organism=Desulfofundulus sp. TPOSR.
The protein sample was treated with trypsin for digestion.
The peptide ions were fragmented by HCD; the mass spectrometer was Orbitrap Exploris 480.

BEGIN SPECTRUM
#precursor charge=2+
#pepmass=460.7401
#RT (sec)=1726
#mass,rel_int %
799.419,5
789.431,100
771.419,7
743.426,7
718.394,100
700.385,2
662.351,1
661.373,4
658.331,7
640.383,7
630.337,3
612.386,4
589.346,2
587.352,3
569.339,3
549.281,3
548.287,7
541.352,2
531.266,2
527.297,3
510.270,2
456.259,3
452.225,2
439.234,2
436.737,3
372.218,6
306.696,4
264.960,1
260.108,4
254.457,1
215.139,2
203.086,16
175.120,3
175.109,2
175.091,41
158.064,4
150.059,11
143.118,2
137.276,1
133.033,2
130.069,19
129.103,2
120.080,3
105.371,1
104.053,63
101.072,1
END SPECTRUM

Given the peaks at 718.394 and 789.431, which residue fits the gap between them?
The two peaks differ by 71.037; this matches alanine (A), residue mass 71.037.

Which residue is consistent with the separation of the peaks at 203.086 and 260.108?
Spacing 57.022 -> glycine (G), residue mass 57.021.

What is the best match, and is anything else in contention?
* MAGLRELM 99%

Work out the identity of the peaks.
y6 at 718.394; y7 at 789.431; imm. M at 104.053; a2 at 175.091; b2 at 203.086; y1 at 150.059; b7 at 771.419; b6 at 658.331; a7 at 743.426; y4 at 548.287; b3 at 260.108; y5 at 661.373; int. GLRE at 456.259; a6 at 630.337; y4-NH3 at 531.266; precursor-NH3++ at 452.225; y6-H2O at 700.385

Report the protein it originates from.
Uncharacterized protein (SAMN02745219_00416, A0A1M6BJK9, Desulfofundulus thermosubterraneus), residues 50 to 57.

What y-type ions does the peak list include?
y1, y4, y5, y6 and y7.